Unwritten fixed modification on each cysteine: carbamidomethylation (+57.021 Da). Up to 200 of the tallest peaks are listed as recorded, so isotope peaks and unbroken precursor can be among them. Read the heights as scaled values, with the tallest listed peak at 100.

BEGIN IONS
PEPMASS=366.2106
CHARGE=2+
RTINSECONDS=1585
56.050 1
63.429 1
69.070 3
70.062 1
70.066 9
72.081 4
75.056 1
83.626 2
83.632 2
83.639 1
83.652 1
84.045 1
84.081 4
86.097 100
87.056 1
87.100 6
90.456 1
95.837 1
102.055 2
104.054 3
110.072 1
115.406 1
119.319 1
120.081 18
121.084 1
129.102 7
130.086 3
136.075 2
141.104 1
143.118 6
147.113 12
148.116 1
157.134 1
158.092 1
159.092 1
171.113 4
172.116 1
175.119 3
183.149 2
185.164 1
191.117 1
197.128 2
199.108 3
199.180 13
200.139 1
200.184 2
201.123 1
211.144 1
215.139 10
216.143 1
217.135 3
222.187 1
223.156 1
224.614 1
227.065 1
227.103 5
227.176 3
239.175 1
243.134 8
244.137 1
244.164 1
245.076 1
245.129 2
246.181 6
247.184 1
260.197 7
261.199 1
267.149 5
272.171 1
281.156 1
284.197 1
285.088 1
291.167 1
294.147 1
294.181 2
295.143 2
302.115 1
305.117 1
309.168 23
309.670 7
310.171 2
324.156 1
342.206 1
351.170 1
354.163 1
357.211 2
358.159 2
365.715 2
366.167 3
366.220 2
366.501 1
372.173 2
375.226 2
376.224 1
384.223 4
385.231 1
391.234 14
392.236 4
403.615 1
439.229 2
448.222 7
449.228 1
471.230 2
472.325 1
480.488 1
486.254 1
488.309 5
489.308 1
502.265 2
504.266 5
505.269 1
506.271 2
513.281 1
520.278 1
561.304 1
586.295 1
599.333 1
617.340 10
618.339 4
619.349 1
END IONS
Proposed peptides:
  GIIPGM(+15.99)K - probable, 85%
  another sequence or form - outside chance, 15%
Modified residues: oxidation on M6
Matched intensity: 48%
Bond coverage: 5 of 6
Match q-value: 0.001
From protein: Fructose-bisphosphate aldolase (PSYICH_LOCUS3347, A0A9P0G9X2)
Protein positions: 102-108
Measured neutral mass: 730.407 Da
Order not fixed by the main ion series: G1-I2
Marked peaks:
* 86.097 = immonium L/I
* 199.180 = II-CO internal
* 147.113 = y1
* 70.066 = immonium P
* 129.102 = y1-H2O
* 448.222 = y4
* 143.118 = a2
* 87.100 = immonium L/I isotope
* 384.223 = y4-CH4SO
* 171.113 = b2
* 84.081 = immonium K-NH3
* 130.086 = y1-NH3
* 227.176 = II internal
* 104.054 = immonium M
* 357.211 = precursor-H2O²⁺
* 183.149 = IP-CO internal
* 200.184 = II-CO internal isotope
* 211.144 = IP internal
* 449.228 = y4 isotope
* 351.170 = y3
* 281.156 = y5²⁺
* 561.304 = y5
* 284.197 = b3
* 148.116 = y1 isotope
* 224.614 = y4²⁺
* 172.116 = b2 isotope
* 294.147 = y2
* 302.115 = PGM(+15.99) internal

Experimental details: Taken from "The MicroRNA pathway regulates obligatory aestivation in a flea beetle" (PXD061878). The sample under study is from Psylliodes chrysocephalus. Sample conditions: material: whole body, adult females (pool of 4). Enzymatic digestion was performed using trypsin. MS/MS on Q Exactive, fragmentation by HCD.